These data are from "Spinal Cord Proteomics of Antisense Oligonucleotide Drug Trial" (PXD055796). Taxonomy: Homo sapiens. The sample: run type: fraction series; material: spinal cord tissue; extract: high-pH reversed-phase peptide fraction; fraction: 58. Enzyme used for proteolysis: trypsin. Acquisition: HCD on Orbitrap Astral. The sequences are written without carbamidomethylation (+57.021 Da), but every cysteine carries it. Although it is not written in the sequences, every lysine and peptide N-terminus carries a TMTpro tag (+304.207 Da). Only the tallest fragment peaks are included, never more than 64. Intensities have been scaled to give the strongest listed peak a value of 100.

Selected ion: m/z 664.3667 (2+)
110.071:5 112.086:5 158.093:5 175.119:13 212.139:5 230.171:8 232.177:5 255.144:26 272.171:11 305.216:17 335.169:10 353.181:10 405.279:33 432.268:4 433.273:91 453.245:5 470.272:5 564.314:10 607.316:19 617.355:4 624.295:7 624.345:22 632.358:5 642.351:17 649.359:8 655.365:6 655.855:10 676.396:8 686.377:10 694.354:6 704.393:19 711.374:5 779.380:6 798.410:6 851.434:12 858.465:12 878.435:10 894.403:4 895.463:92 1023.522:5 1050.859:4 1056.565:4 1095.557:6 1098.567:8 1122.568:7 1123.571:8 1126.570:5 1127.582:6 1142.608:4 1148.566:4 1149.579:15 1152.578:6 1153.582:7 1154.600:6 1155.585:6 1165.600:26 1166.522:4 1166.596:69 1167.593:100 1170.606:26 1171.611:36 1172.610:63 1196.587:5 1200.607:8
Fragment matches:
m/z 175.119: y1 +R
m/z 272.171: y2 +P
m/z 470.272: y4 +PT
m/z 624.345: y6 +PG
m/z 711.374: y7 +S
m/z 798.410: y8 +S
m/z 895.463: y9 +P
m/z 433.273: b1 +Q
m/z 617.355: b3 +PS
m/z 704.393: b4 +S
m/z 858.465: b6 +PG
m/z 1056.565: b8 +PT
m/z 158.093: y1-17
m/z 255.144: y2-17
m/z 453.245: y4-17
m/z 607.316: y6-17
m/z 694.354: y7-17
m/z 878.435: y9-17
m/z 686.377: b4-18
m/z 405.279: a1
m/z 676.396: a4
m/z 655.365: parent-18^2+
m/z 655.855: parent-17^2+
m/z 353.181: internal-PGPT
m/z 112.086: imm. R-17
m/z 305.216: tag ion
Best candidate: QPSSPGPTPR 0.99
Mass error: -2.1 ppm; Bonds covered: 7 of 9; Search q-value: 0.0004; Protein's organism: Homo sapiens; Observed mass: 1326.719 Da